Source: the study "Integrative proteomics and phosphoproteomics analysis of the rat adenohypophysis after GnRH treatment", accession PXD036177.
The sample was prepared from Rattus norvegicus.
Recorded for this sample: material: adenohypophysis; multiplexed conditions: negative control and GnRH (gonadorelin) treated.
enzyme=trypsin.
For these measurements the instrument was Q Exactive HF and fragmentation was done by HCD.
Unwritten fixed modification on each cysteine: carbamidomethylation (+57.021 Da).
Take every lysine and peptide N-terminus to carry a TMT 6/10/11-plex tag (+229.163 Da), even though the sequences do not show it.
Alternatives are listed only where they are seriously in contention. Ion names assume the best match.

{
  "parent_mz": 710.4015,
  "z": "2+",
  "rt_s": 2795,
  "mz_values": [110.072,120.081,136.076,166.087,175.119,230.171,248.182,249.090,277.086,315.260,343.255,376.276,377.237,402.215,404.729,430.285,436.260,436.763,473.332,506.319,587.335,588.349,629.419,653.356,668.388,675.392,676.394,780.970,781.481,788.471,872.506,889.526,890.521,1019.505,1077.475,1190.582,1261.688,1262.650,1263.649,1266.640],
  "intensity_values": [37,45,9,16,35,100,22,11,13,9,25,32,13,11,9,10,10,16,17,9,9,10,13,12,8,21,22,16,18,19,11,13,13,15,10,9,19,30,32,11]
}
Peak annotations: {"120.081": "Imm-F", "136.076": "Imm-Y", "230.171": "whole tag", "376.276": "y1", "377.237": "b1", "653.356": "b3", "668.388": "y3"}
Best candidate: FFEVYEK
Est. probability: 0.95
Other contenders: none close
Mods: only the fixed ones
Chemical formula: C64[13C]8H104N10[15N]2O17
Monoisotopic mass: 1418.7851 Da
Precursor error: +2.3 ppm
Cleavages seen: 4 of 6
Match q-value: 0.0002
Protein match: non-specific serine/threonine protein kinase (Nek1, D3ZB99)
Neutral mass: 1418.788 Da